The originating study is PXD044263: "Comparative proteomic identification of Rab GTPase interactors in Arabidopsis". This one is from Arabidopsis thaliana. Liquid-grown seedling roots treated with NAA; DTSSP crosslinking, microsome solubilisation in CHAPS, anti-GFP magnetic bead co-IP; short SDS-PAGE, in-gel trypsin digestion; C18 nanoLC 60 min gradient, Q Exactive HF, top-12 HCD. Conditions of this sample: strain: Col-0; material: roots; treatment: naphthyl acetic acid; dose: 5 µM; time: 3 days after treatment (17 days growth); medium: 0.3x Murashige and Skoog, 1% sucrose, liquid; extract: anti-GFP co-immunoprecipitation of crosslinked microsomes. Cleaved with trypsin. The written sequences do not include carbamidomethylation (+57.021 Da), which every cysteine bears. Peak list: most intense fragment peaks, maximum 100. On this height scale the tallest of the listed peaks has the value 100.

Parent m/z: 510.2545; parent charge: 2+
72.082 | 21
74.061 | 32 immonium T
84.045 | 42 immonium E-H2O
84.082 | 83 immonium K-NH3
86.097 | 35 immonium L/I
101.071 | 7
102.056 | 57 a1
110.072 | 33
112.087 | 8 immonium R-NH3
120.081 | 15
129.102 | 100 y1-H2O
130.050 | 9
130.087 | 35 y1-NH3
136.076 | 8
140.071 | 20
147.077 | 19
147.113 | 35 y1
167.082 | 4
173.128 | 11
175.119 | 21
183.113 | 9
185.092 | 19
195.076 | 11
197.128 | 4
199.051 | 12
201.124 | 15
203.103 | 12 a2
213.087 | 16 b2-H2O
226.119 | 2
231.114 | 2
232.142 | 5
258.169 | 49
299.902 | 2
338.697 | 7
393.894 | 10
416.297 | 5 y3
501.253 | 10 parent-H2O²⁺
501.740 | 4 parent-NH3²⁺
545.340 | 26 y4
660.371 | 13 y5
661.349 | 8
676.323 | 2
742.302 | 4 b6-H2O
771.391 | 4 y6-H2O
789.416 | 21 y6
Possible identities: {"ETEDERIK": "very high"}
Calculated mass: 1018.4931 Da; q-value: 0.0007